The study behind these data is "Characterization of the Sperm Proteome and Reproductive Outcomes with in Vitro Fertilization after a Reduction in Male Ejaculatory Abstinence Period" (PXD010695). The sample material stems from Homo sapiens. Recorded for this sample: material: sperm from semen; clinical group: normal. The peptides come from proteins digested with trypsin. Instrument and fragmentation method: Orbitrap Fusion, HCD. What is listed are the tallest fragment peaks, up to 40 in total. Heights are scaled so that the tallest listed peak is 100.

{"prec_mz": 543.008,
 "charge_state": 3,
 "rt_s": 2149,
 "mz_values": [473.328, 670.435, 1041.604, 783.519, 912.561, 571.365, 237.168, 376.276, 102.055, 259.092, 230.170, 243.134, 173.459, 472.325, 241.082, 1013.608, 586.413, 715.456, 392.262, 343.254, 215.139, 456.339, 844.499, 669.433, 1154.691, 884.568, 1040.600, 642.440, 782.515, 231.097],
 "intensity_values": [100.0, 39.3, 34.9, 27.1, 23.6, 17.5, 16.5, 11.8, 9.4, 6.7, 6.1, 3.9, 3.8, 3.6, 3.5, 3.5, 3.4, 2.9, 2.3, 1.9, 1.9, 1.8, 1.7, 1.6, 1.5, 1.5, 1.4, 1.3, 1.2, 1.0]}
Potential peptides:
1. (+229.16)-ILDVLEEIPK(+229.16)	0.99
Elemental formula: C70[13C]8H133N13[15N]2O21 | Calculated mass: 1626.0010 Da | Bond coverage: 9 of 9 | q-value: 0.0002 | Protein: NADH dehydrogenase [ubiquinone] 1 alpha subcomplex subunit 5 (NDUFA5, Q16718) | Species: Homo sapiens | Neutral mass: 1626.002 Da | Order not fixed by the main ion series: none
Fragment ions:
473.33: y2
670.44: b4
1041.60: b7
783.52: b5
912.56: b6
571.37: b3
237.17: y2++
376.28: y1
102.06: E immonium
259.09: int(EE)
230.17: cleaved tag
243.13: int(LE)
241.08: int(EE-H2O)
1013.61: a7
586.41: y3
715.46: y4
343.25: b1
215.14: int(LE-CO)
456.34: b2
844.50: y5
1154.69: b8
884.57: a6
642.44: a4
231.10: int(EE-CO)